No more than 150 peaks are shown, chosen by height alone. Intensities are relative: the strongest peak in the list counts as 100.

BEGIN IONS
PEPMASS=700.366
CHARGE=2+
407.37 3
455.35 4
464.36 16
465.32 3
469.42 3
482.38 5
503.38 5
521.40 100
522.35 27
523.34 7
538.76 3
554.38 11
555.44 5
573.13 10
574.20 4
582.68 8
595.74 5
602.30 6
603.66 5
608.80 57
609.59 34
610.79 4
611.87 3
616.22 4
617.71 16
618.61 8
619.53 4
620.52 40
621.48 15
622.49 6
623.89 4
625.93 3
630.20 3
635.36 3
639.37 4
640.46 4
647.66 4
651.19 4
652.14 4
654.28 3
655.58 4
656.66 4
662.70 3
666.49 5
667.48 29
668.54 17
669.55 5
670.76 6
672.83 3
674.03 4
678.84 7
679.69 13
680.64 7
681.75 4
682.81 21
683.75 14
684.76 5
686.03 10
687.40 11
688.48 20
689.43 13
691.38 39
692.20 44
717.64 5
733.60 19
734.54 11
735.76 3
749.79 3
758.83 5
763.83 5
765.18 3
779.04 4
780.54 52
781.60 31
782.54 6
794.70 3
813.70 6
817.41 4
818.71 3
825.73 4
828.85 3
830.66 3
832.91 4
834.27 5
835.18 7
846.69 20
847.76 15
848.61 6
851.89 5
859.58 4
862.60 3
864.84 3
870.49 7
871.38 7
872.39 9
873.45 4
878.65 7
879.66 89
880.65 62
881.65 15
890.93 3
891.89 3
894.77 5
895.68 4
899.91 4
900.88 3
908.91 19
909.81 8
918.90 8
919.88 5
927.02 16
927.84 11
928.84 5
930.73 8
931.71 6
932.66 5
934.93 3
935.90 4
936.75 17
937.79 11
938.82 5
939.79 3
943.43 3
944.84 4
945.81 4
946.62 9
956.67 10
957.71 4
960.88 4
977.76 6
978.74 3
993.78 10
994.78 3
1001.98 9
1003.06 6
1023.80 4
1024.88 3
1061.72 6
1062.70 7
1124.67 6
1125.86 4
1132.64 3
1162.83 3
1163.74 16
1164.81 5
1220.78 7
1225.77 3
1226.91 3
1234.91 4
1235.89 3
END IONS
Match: (-17.03)-QVDEVLLVGGMTR
Chance of being right: 99%
Modified residues: cyclisation to pyroglutamate on the N-terminus | Molecular formula: C60H102N16O20S | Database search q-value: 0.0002
Peak labels:
- y3, 407.37
- b4, 455.35
- y4, 464.36
- y4 M+1, 465.32
- y5-H2O, 503.38
- y5, 521.40
- y5 M+1, 522.35
- b5, 554.38
- b5 M+1, 555.44
- y6, 620.52
- y6 M+1, 621.48
- b6, 667.48
- b6 M+1, 668.54
- parent-H2O^2, 691.38
- y7, 733.60
- y7 M+1, 734.54
- b7, 780.54
- b7 M+1, 781.60
- y8, 846.69
- b8-NH3, 862.60
- b8, 879.66
- b8 M+1, 880.65
- b9, 936.75
- b9 M+1, 937.79
- y9, 945.81
- b10, 993.78
- b10 M+1, 994.78
- b11, 1124.67
- b11 M+1, 1125.86
- b12, 1225.77

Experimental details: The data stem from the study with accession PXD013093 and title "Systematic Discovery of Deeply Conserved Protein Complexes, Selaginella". Sample origin: Selaginella moellendorffii. The sample: run type: fraction series; material: green tissue; extract: native protein extract, size exclusion chromatography; fraction: SEC fraction 23. Proteolytic enzyme: trypsin. Recorded on Orbitrap Fusion Lumos. Fragment m/z values are accurate only to about 0.5.